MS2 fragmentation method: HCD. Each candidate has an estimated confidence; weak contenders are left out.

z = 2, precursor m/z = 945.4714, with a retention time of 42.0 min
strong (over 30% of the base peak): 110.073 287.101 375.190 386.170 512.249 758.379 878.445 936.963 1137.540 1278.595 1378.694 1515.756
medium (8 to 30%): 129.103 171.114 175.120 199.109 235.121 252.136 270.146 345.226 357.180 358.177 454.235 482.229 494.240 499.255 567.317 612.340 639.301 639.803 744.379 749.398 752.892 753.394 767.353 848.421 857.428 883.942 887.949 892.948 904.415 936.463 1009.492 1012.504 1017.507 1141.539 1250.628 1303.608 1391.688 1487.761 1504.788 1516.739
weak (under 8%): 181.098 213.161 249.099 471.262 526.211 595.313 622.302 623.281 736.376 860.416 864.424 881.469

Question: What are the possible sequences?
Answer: DGNVLLHEMQIQHPTAS
Chance of being right: 0.99

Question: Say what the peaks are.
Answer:
mz,ion
110.073,imm H
171.114,int. PT-CO
181.098,int. PT-H2O
199.109,int. PT
213.161,int. VL
235.121,int. HP
252.136,int. PTA-H2O
270.146,int. PTA
287.101,b3
357.180,y4-H2O
358.177,a4
375.190,y4
386.170,b4
471.262,a5
482.229,b5-NH3
494.240,y5-H2O
499.255,b5
512.249,y5
526.211,int. HEMQ
595.313,b6-NH3
612.340,b6
622.302,y6-H2O
623.281,y6-NH3
639.803,y11^2
736.376,y7-NH3
744.379,y13-NH3^2
749.398,b7
752.892,y13^2
753.394,y7
758.379,b13^2
848.421,b15-H2O^2
857.428,b15^2
864.424,y8-NH3
878.445,b8
883.942,b16-H2O^2
887.949,y16^2
892.948,b16^2
936.463,parent-H2O^2
936.963,parent-NH3^2
1009.492,b9
1012.504,y9
1137.540,b10
1141.539,y10
1250.628,b11
1278.595,y11
1378.694,b12
1391.688,y12
1487.761,a13
1515.756,b13

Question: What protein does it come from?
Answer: T-complex protein 1 subunit zeta (CCT6A, P40227), residues 59 to 75.